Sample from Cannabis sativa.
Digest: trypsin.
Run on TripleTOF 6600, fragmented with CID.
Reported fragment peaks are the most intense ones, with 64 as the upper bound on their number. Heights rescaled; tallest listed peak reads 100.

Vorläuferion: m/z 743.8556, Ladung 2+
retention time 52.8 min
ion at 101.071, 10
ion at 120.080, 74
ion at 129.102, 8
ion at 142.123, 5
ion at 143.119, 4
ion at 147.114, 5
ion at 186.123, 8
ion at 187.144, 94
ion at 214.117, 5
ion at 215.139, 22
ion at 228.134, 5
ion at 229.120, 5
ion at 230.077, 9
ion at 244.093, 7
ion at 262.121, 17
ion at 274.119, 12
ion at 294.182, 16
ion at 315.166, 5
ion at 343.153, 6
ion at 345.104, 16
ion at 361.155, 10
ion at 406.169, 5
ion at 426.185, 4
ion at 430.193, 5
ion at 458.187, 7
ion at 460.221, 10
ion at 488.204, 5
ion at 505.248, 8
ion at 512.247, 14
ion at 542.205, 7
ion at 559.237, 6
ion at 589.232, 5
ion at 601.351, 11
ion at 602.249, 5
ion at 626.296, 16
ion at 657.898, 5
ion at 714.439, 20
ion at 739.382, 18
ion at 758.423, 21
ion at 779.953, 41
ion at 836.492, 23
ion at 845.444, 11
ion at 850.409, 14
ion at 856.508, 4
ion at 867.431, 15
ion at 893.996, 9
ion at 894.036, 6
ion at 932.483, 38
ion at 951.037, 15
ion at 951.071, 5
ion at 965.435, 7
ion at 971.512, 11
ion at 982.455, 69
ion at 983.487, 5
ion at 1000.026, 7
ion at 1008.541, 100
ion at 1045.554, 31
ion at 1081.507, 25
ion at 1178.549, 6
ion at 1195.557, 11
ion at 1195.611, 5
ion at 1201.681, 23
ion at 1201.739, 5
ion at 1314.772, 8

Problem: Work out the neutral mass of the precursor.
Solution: In daltons, 1485.697, from (m/z − 1.00728) × 2.

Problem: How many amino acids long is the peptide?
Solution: 13 residues in total.

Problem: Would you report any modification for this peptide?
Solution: The answer is no.

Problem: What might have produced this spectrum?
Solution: GSFNVDQLNSMFK
Confidence: 99%

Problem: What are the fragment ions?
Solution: Q immonium 101.071, F immonium 120.080, y1-H2O 129.102, y1 147.114, b3-H2O 274.119, y2 294.182, internal LNS 315.166, b4 406.169, b5 505.248, y4 512.247, b6-H2O 602.249, y5 626.296, y6 739.382, y7-NH3 850.409, y7 867.431, y8-NH3 965.435, y8 982.455, y10-NH3 1178.549, y10 1195.557